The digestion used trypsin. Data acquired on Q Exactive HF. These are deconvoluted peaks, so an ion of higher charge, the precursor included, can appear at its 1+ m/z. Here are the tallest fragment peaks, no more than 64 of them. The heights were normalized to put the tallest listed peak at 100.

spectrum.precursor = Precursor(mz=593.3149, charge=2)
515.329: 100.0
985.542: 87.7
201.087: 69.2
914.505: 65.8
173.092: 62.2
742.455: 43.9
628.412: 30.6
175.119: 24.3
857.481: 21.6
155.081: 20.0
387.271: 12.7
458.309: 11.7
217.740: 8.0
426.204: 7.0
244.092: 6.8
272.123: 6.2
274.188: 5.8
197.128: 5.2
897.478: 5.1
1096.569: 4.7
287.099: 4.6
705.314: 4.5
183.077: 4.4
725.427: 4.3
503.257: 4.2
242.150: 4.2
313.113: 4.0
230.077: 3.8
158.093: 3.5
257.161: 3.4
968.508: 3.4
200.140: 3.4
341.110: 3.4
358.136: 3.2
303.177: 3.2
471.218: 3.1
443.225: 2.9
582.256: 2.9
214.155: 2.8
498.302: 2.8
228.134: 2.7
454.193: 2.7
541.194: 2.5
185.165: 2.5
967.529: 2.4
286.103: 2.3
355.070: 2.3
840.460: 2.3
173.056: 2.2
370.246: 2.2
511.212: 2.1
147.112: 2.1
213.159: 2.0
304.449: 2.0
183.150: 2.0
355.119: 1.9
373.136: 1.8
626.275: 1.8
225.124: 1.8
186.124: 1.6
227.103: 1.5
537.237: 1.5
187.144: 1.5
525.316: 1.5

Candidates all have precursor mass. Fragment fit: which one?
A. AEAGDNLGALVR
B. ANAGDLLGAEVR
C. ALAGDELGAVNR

A, i.e. AEAGDNLGALVR. How many b and y ions does each candidate match? 12 for A, 2 for B and 2 for C.

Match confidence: 99%
Annotation: 158.093 = y1-17, 173.056 = internal GD, 173.092 = a2, 175.119 = y1, 183.077 = b2-18, 185.165 = internal LV-28, 200.140 = internal NL-28, 201.087 = b2, 213.159 = internal LV, 228.134 = internal NL, 230.077 = internal DN, 242.150 = internal LGA, 244.092 = internal AGD, 257.161 = y2-17, 272.123 = b3, 274.188 = y2, 287.099 = internal GDN, 358.136 = internal AGDN, 370.246 = y3-17, 373.136 = internal EAGD, 387.271 = y3, 458.309 = y4, 498.302 = y5-17, 515.329 = y5, 541.194 = b6-17, 628.412 = y6, 725.427 = y7-17, 742.455 = y7, 840.460 = y8-17, 857.481 = y8, 897.478 = y9-17, 914.505 = y9, 967.529 = y10-18, 968.508 = y10-17, 985.542 = y10, 1096.569 = y11-18